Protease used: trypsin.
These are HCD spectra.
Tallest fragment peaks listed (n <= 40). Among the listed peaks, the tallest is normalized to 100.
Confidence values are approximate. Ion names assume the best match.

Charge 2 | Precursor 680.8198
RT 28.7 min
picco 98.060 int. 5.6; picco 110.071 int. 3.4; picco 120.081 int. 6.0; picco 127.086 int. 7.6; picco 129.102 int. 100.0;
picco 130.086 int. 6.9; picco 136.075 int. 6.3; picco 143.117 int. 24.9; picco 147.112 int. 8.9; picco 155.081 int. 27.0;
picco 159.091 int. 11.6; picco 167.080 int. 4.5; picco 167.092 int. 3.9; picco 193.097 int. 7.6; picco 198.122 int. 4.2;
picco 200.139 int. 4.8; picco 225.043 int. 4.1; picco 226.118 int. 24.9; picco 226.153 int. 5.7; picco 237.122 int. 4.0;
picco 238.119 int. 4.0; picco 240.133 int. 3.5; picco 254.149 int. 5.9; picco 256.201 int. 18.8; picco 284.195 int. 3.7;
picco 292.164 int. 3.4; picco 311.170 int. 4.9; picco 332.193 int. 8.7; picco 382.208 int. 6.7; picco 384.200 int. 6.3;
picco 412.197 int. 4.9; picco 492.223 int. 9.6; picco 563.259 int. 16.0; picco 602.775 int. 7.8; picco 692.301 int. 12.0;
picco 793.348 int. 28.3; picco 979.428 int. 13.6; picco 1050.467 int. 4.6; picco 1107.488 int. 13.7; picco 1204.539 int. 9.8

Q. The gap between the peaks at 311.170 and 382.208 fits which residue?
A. Subtraction gives 71.038, which matches the residue mass of alanine (A) (71.037).

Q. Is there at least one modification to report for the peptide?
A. The answer is yes: carbamidomethylation on the N-terminus and carbamidomethylation on C9.

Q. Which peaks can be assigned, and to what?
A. y1 +K = 147.112, y3 +GQ = 332.193, y4 +C[Carbamidomethyl] = 492.223, y5 +A = 563.259, y6 +E = 692.301, y7 +T = 793.348, y8 +W = 979.428, y9 +A = 1050.467, y10 +G = 1107.488, y11 +P = 1204.539, y11(2+) = 602.775, b2 +[Carbamidomethyl]-VP = 254.149, b3 +G = 311.170, b4 +A = 382.208, y1-NH3 = 130.086, a1 = 129.102, a2 = 226.153, int(PG-CO) = 127.086, int(PG) = 155.081, int(PGA) = 226.118, int(PGAW) = 412.197, Imm-W = 159.091

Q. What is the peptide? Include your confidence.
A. [Carbamidomethyl]-VPGAWTEAC[Carbamidomethyl]GQK
Posterior probability: 85%

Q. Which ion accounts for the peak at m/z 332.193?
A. The peak at m/z 332.193 belongs to y3, i.e. the last 3 residues (GQK), charge 1+.

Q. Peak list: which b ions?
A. b2, b3 and b4.

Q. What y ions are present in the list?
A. y1, y3, y4, y5, y6, y7, y8, y9, y10 and y11.

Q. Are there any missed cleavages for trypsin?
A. None were missed.